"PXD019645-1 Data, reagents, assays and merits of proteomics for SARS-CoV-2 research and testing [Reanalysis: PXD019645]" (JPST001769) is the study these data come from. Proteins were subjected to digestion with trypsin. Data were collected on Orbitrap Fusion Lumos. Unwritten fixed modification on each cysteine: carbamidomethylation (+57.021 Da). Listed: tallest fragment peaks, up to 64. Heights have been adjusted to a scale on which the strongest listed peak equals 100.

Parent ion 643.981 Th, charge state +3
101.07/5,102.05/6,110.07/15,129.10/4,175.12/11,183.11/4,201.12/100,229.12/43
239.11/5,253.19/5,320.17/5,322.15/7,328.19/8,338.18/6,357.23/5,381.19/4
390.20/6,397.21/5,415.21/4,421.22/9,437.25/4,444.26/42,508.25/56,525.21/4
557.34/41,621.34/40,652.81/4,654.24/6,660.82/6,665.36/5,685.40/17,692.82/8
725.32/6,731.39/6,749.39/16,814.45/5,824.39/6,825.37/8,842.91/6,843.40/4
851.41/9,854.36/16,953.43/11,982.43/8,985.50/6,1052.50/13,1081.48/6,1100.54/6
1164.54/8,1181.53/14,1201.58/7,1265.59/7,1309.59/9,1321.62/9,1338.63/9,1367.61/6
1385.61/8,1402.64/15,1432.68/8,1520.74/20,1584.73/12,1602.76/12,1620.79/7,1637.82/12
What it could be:
1. DLVSIHTDGNEQLSVM[Oxidation]R (0.80)
2. DLVTVHTDGNEQLSVM[Oxidation]R (0.15)
Annotated peaks (best match):
175.12	y1+
322.15	y2+
421.22	y3+
508.25	y4+
621.34	y5+
749.39	y6+
1164.54	y10+
1265.59	y11+
1402.64	y12+
1602.76	y14+
851.41	y15++
229.12	b2+
328.19	b3+
415.21	b4+
665.36	b6+
1052.50	b10+
1181.53	b11+
1309.59	b12+
444.26	y4-CH4SO+
557.34	y5-CH4SO+
685.40	y6-CH4SO+
731.39	y6-H2O+
985.50	y9-CH4SO+
1100.54	y10-CH4SO+
1201.58	y11-CH4SO+
1338.63	y12-CH4SO+
1385.61	y12-NH3+
692.82	y12-H2O++
1584.73	y14-H2O+
1637.82	y15-CH4SO+
397.21	b4-H2O+
201.12	a2+
239.11	internal HT
320.17	internal SIH-H2O
338.18	internal SIH
437.25	internal VSIH
101.07	Q immonium
102.05	E immonium
110.07	H immonium